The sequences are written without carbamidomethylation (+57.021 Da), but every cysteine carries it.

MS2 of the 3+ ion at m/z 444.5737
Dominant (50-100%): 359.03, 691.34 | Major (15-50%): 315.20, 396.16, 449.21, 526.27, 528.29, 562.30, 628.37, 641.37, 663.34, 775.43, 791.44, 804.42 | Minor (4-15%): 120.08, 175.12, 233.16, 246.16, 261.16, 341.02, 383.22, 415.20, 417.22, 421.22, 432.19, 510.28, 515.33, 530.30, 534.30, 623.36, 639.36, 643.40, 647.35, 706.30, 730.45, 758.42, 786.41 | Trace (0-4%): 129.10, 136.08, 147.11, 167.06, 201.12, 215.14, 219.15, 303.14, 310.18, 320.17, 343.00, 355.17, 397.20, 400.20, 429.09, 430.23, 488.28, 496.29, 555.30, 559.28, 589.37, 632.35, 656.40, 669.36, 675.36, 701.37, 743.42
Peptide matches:
* GPAPSPSPIPANAR (favoured)
Peak identities: 175.12 (y1); 246.16 (y2); 528.29 (y5); 641.37 (y6); 663.34 (a8); 691.34 (b8); 786.41 (b9-H2O); 804.42 (b9)
Likely co-fragmented peptide: IFVVDPAK, 2+, precursor 444.76. Ions: 147.11 (y1); 261.16 (b2); 315.20 (y3); 430.23 (y4); 628.37 (y6); 775.43 (y7)

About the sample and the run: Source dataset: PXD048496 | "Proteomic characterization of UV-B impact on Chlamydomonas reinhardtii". Organism of origin: Chlamydomonas reinhardtii. The digestion used trypsin. Instrument = Q Exactive HF.